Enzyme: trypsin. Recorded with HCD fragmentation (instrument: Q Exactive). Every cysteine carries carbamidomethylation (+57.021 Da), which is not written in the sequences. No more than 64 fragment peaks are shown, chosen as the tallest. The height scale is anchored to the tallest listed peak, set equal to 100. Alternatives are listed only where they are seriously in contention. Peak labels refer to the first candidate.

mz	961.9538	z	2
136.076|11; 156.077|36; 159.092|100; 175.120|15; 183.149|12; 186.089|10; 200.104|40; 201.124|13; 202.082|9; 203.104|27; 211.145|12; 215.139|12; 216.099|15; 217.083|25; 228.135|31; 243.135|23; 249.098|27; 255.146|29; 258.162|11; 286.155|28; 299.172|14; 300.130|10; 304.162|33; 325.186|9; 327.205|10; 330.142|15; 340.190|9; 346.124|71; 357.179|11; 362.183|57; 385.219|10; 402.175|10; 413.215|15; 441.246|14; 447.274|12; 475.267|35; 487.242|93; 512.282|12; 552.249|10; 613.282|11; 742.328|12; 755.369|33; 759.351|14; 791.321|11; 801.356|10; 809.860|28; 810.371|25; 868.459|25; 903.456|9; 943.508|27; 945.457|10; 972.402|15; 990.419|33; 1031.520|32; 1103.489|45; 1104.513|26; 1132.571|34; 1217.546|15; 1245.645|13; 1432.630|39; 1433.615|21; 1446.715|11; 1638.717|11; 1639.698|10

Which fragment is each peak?
y1 at 156.08 | y2 at 255.15 | y4 at 441.25 | y5 at 512.28 | y7 at 755.37 | y8 at 868.46 | y9 at 1031.52 | y10 at 1132.57 | y11 at 1245.65 | y13 at 1446.72 | b3 at 346.12 | b7 at 791.32 | a2 at 203.10 | internal LNE at 357.18 | immonium Y at 136.08

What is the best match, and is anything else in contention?
1. TEDMSNLTYLNEASVVH (confidence 0.99)

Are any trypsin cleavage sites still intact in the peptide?
None.